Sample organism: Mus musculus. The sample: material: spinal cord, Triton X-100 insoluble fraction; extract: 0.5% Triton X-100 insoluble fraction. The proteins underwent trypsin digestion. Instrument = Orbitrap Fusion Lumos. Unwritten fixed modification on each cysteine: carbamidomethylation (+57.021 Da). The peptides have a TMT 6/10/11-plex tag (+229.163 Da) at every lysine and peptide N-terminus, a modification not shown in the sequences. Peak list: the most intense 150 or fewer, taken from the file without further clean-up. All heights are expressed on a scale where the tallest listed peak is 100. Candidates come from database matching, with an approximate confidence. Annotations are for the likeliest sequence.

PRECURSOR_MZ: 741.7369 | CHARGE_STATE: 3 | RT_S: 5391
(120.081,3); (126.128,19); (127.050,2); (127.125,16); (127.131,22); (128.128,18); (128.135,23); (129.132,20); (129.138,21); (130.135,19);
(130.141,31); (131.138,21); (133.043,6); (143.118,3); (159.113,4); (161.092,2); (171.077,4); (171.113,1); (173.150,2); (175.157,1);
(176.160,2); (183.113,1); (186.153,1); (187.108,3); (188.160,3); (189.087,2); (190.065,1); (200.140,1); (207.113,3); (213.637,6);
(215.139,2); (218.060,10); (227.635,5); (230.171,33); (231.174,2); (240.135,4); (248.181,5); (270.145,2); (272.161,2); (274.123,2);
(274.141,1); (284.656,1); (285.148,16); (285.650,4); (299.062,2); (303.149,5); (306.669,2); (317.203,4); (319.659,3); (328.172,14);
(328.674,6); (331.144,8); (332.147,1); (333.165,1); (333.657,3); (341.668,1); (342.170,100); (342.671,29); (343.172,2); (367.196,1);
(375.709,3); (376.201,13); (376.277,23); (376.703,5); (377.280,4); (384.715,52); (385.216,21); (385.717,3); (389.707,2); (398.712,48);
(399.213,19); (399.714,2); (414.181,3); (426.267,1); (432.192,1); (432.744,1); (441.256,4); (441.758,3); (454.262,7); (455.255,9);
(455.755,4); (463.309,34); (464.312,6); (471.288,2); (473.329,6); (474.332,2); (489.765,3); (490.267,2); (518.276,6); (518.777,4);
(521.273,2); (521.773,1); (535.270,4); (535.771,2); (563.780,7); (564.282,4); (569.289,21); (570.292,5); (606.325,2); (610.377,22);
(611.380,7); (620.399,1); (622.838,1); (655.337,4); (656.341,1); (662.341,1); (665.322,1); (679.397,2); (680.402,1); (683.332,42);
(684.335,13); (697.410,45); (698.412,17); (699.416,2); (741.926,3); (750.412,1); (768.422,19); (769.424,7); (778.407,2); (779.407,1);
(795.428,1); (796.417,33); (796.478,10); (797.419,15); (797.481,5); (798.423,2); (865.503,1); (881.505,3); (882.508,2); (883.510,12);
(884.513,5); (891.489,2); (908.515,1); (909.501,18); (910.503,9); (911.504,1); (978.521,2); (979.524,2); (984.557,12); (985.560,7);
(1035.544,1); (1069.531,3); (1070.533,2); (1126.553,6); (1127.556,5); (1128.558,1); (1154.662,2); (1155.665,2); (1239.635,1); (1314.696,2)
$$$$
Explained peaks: 376.277 [y1 +K] | 463.309 [y2 +S] | 610.377 [y3 +F] | 697.410 [y4 +S] | 796.478 [y5 +V] | 883.510 [y6 +S] | 984.557 [y7 +T] | 1154.662 [y9 +GI] | 1314.696 [y10 +C] | 317.203 [b1 +S] | 454.262 [b2 +H] | 227.635 [b2++] | 569.289 [b3 +D] | 285.148 [b3++] | 683.332 [b4 +N] | 342.170 [b4++] | 796.417 [b5 +I] | 398.712 [b5++] | 909.501 [b6 +I] | 455.255 [b6++] | 1069.531 [b7 +C] | 535.270 [b7++] | 1126.553 [b8 +G] | 563.780 [b8++] | 1239.635 [b9 +I] | 679.397 [y4-H2O] | 865.503 [y6-H2O] | 665.322 [b4-H2O] | 333.165 [b4-H2O++] | 333.657 [b4-NH3++] | 778.407 [b5-H2O] | 389.707 [b5-H2O++] | 891.489 [b6-H2O] | 426.267 [a2] | 655.337 [a4] | 768.422 [a5] | 881.505 [a6] | 143.118 [internal GI-CO] | 159.113 [internal SV-CO] | 161.092 [internal TS-CO] | 171.077 [internal TS-H2O] | 171.113 [internal GI] | 187.108 [internal SV] | 189.087 [internal TS] | 190.065 [internal CG-CO] | 215.139 [internal IT] | 218.060 [internal CG] | 272.161 [internal GIT] | 274.123 [internal IC] | 274.141 [internal SVS] | 331.144 [internal ICG] | 432.192 [internal CGIT] | 120.081 [imm F] | 133.043 [imm C(cam)] | 230.171 [cleaved tag] | 126.128 [tag reporter] | 127.125 [tag reporter] | 127.131 [tag reporter] | 128.128 [tag reporter] | 128.135 [tag reporter] | 129.132 [tag reporter] | 129.138 [tag reporter] | 130.135 [tag reporter] | 130.141 [tag reporter] | 131.138 [tag reporter] | 231.174 [cleaved tag iso1] | 285.650 [b3++ iso1] | 332.147 [internal ICG iso1] | 342.671 [b4++ iso1] | 343.172 [b4++ iso2] | 377.280 [y1 iso1] | 399.213 [b5++ iso1] | 399.714 [b5++ iso2] | 455.755 [b6++ iso1] | 464.312 [y2 iso1] | 535.771 [b7++ iso1] | 564.282 [b8++ iso1] | 570.292 [b3 iso1] | 611.380 [y3 iso1] | 656.341 [a4 iso1] | 680.402 [y4-H2O iso1] | 684.335 [b4 iso1] | 698.412 [y4 iso1] | 699.416 [y4 iso2] | 769.424 [a5 iso1] | 779.407 [b5-H2O iso1] | 797.419 [b5 iso1] | 797.481 [y5 iso1] | 798.423 [b5 iso2] | 882.508 [a6 iso1] | 884.513 [y6 iso1] | 910.503 [b6 iso1] | 911.504 [b6 iso2] | 985.560 [y7 iso1] | 1070.533 [b7 iso1] | 1127.556 [b8 iso1] | 1128.558 [b8 iso2] | 1155.665 [y9 iso1]
Peptide candidates:
  SHDNIICGITSVSFSK (confidence 99%)
Mods: only the fixed ones | Calculated mass: 2222.1771 Da | Precursor error: +5.3 ppm | Bonds covered: 15 of 15 | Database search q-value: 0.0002 | From protein: Guanine nucleotide-binding protein G(I)/G(S)/G(T) subunit beta-1 (Gnb1, P62874) | Location: 265-280 | Cleavage: one end was not made by the enzyme | Residues whose order the peaks leave open: none